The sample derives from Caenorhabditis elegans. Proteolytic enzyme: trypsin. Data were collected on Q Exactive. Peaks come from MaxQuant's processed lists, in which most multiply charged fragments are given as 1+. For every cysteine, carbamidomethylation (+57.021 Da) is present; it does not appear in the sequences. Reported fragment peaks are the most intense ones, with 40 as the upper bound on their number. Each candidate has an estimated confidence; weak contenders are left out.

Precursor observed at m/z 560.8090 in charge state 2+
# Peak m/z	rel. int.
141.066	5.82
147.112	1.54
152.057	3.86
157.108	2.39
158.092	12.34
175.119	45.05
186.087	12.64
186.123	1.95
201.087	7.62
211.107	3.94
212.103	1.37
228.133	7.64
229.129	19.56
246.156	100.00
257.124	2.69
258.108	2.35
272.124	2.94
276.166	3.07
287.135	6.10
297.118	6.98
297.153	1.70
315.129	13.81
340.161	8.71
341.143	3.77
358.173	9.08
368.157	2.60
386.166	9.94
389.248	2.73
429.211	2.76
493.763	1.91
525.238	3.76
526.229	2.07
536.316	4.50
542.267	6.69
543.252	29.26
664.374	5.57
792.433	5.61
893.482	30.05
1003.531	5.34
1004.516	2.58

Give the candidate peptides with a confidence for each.
1. VQTQQFLTR, near certain, 99%

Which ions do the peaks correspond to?
175.12 [y1], 893.48 [y7], 158.09 [y1-17], 358.17 [internal QTQ], 340.16 [internal QTQ-18], 228.13 [b2], 792.43 [y6], 664.37 [y5], 1003.53 [y8-18], 536.32 [y4], 211.11 [b2-17], 276.17 [y2], 389.25 [y3], 1004.52 [y8-17], 157.11 [y1-18]

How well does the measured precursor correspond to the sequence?
The theoretical value, m/z 560.8091, yields a relative error of -0.2 ppm.

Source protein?
Phosphatidylinositol 3,4,5-trisphosphate 3-phosphatase and dual-specificity protein phosphatase daf-18 (daf-18, G5EE01), residues 95 to 103.